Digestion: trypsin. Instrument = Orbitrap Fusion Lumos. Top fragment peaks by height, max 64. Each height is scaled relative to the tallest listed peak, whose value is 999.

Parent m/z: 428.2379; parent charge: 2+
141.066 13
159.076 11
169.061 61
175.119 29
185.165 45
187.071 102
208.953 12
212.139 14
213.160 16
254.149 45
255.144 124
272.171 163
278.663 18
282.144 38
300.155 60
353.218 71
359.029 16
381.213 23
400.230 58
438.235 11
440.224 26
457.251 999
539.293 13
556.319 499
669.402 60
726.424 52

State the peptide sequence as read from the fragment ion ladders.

Neutral mass 854.461 Da (precursor m/z 428.2379, 2+).

y series, reading in from the C-terminus, initial value water plus a proton (19.018):
y1 175.119: +156.101 = R
y2 272.171: +97.052 = P
y3 400.230: +128.059 = Q
y4 457.251: +57.021 = G
y5 556.319: +99.068 = V
y6 669.402: +113.083 = L/I
y7 726.424: +57.022 = G
What remains between the final y ion and the whole peptide (MH+)? 129.04 = E

Take a proton (1.007) as the start and read the b series from the N-terminus:
b? 187.071: +186.064 = a gap, perhaps W, or A + D, or E + G
b? 300.155: +113.084 = L/I

EGLVGQPR, calculated mass 854.461 Da, is the peptide that was matched. Note that the steps do not separate L from I.

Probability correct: 0.99
Fragment matches:
ion	m/z
a2	159.076
b2-H2O	169.061
y1	175.119
int LV-CO	185.165
b2	187.071
int LV	213.160
y2-NH3	255.144
y2	272.171
y5^2	278.663
b3-H2O	282.144
b3	300.155
b4-H2O	381.213
y3	400.230
b5-H2O	438.235
y4-NH3	440.224
y4	457.251
y5-NH3	539.293
y5	556.319
y6	669.402
y7	726.424